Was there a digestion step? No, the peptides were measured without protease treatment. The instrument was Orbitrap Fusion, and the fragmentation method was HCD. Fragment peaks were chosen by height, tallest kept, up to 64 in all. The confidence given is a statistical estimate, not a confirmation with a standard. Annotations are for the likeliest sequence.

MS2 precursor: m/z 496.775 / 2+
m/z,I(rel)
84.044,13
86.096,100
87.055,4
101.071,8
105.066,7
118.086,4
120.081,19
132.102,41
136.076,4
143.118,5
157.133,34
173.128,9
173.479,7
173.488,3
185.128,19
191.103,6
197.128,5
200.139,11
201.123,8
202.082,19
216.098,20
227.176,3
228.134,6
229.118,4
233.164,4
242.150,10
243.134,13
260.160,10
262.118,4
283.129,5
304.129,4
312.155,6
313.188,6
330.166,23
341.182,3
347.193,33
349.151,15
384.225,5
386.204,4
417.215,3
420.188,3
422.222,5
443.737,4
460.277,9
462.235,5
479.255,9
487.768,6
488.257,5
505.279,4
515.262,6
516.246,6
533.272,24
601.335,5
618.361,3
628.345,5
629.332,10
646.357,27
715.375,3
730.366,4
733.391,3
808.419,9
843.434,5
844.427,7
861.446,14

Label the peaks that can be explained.
- 132.102: y1 +L
- 260.160: y2 +Q
- 347.193: y3 +S
- 460.277: y4 +I
- 808.419: y7 +SNF
- 185.128: b2 +AL
- 386.204: b4 +SN
- 533.272: b5 +F
- 646.357: b6 +I
- 733.391: b7 +S
- 861.446: b8 +Q
- 242.150: y2-H2O
- 243.134: y2-NH3
- 330.166: y3-NH3
- 515.262: b5-H2O
- 516.246: b5-NH3
- 628.345: b6-H2O
- 629.332: b6-NH3
- 715.375: b7-H2O
- 843.434: b8-H2O
- 844.427: b8-NH3
- 157.133: a2
- 505.279: a5
- 618.361: a6
- 487.768: parent-H2O(2+)
- 488.257: parent-NH3(2+)
- 173.128: int LS-CO
- 201.123: int LS
- 202.082: int SN
- 216.098: int SQ
- 262.118: int NF
- 349.151: int SNF
- 462.235: int LSNF
- 84.044: immonium Q-NH3
- 86.096: immonium L/I
- 87.055: immonium N
- 101.071: immonium Q
- 120.081: immonium F

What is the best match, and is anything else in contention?
ALSNFISQL (prob. 99%)

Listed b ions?
b2, b4, b5, b6, b7 and b8.

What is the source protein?
Protein TASOR (TASOR, Q9UK61), residues 1204 to 1212.

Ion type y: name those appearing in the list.
y1, y2, y3, y4 and y7.

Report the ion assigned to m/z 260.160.
m/z 260.160 is labelled y2, which refers to the last 2 residues (QL), charge 1+.